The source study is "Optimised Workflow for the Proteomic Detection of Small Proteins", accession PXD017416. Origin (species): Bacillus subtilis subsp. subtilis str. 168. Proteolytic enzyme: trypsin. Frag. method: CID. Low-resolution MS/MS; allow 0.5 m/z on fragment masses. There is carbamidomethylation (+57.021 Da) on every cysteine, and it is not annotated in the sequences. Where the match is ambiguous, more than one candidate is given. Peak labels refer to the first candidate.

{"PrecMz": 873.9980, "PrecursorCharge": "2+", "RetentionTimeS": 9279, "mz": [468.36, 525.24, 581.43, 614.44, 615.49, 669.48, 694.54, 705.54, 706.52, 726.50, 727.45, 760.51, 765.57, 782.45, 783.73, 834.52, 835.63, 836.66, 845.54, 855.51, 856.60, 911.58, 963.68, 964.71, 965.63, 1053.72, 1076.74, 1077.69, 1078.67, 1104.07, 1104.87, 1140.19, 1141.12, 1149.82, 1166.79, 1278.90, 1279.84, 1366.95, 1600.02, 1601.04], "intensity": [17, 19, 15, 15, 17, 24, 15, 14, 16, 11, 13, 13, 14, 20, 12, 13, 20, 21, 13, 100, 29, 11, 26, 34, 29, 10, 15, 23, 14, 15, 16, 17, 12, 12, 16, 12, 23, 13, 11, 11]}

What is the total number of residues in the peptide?
A total of 16 residues.

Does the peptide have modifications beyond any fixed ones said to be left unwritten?
None to report.

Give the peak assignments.
y4 = 468.36, y5 = 581.43, b6 = 669.48, y6 = 694.54, y7 = 765.57, b7 = 782.45, y8 = 836.66, b8 = 911.58, b9-H2O = 964.71, y9 = 965.63, b10 = 1053.72, y10 = 1078.67, y11 = 1149.82, b11 = 1166.79, y12 = 1278.90, b12 = 1279.84, b13 = 1366.95, y15-H2O = 1600.02

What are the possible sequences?
EIIIEAIEAALISAYK
Certainty: high

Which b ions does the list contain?
b6, b7, b8, b10, b11, b12 and b13.